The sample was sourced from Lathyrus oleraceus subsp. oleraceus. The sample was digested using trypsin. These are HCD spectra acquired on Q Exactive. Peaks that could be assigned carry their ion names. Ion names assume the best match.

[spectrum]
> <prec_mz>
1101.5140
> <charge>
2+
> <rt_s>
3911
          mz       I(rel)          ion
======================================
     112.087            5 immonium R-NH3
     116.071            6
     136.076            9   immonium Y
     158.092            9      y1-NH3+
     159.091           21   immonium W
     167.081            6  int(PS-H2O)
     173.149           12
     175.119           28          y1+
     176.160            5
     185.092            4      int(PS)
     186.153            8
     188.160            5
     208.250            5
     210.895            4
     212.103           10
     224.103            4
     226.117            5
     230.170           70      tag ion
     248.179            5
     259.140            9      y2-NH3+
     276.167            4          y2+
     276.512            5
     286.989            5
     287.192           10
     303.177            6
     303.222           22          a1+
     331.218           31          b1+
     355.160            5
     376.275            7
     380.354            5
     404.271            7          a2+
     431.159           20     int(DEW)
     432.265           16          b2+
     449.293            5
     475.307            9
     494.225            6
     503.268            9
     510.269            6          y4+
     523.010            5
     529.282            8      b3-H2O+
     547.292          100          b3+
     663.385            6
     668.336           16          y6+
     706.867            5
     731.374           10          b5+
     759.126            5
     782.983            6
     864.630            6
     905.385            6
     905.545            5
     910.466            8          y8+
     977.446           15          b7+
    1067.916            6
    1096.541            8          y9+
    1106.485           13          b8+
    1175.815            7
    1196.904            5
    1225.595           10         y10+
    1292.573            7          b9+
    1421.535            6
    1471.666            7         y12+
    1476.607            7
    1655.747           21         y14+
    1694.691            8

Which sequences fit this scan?
(+229.16)-TTDPSMDEWLEGTAYTR (secure, 99%)

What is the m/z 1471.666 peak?
m/z 1471.666 is y12+: the last 12 residues (MDEWLEGTAYTR), charge 1+.

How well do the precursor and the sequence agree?
Taking 1101.5148 as the calculated m/z, the error equals -0.7 ppm.